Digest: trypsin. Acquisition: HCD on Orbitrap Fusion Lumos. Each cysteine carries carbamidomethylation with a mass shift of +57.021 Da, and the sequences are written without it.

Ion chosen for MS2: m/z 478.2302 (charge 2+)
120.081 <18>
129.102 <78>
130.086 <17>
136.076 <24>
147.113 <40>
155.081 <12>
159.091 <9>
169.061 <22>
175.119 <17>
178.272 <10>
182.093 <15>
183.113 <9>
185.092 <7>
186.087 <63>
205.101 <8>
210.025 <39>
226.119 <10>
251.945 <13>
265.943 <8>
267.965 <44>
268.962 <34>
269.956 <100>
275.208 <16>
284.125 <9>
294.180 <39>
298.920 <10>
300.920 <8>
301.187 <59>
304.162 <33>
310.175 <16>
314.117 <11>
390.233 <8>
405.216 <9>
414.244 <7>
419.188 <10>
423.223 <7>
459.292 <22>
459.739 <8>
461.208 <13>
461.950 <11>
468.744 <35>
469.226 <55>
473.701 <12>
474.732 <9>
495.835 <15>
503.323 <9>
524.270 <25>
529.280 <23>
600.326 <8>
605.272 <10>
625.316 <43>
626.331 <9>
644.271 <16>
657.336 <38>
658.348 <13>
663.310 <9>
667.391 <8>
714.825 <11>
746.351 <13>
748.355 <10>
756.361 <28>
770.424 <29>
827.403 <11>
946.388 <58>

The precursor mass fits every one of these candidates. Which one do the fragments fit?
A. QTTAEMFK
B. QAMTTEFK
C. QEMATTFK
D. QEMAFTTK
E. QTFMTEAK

B
Matches among the b and y ions: 3 for A, 7 for B, 3 for C, 2 for D and 2 for E.

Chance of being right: 0.99
Annotation: 120.08 = immonium F, 129.10 = y1-H2O, 130.09 = y1-NH3, 147.11 = y1, 182.09 = b2-H2O, 294.18 = y2, 304.16 = y5-H2O^2+, 314.12 = b3-NH3, 405.22 = y3-H2O, 423.22 = y3, 469.23 = prec-H2O^2+, 524.27 = y4, 625.32 = y5, 644.27 = b6-H2O, 756.36 = y6, 827.40 = y7
Further peaks fit a co-eluting peptide: GQIGAPMPGK/2 at m/z 478.25, with 186.09 = b2, 301.19 = y3, 529.28 = y5, 657.34 = y7, 770.42 = y8